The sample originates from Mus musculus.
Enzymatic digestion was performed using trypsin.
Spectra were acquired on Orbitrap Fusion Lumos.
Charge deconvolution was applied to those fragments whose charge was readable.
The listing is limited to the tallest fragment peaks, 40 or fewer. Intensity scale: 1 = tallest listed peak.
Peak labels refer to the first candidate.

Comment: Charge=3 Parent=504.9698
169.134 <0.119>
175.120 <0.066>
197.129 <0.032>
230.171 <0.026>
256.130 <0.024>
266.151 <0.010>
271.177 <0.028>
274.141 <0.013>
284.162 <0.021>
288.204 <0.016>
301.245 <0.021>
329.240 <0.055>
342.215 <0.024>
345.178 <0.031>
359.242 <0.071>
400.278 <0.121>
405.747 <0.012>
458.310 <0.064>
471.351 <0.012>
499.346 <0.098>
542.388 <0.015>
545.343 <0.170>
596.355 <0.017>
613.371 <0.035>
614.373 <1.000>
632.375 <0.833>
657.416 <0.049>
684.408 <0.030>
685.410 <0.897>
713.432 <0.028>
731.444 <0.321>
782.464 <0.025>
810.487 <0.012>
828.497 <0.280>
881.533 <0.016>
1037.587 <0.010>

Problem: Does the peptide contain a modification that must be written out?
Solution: Yes; a TMT 6/10/11-plex tag on the N-terminus.

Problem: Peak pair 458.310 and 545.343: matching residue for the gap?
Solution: Peak-to-peak difference 87.033; matches serine (S), residue mass 87.032.

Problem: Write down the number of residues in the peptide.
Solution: Residue count: 13.

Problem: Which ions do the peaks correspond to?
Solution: {"y_1": 175.120, "y_2": 288.204, "y_3": 359.242, "y_4": 458.310, "y_5": 545.343, "y_6": 632.375, "y_7": 731.444, "y_8": 828.497, "b_1": 329.240, "b_2": 400.278, "b_3": 499.346, "b_4": 614.373, "b_5": 685.410, "b_6": 782.464, "b_7": 881.533, "y_2-NH3": 271.177, "y_3-NH3": 342.215, "y_7-H2O": 713.432, "y_8-H2O": 810.487, "y_8-H2O²⁺": 405.747, "b_9-H2O": 1037.587, "a_1": 301.245, "a_3": 471.351, "a_5": 657.416, "int(PV-CO)": 169.134, "int(PV)": 197.129, "int(VSS-H2O)": 256.130, "int(PVS-H2O)": 266.151, "int(VSS)": 274.141, "int(PVS)": 284.162, "int(SSVA)": 345.178, "tag ion": 230.171}

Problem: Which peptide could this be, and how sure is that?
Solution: (+229.16)-VAVDAPVSSVALR
How sure: 99%
Other contenders: none close

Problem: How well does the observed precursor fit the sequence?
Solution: Calculation gives m/z 504.9698, hence an error of +0.1 ppm.

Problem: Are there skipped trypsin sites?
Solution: Zero.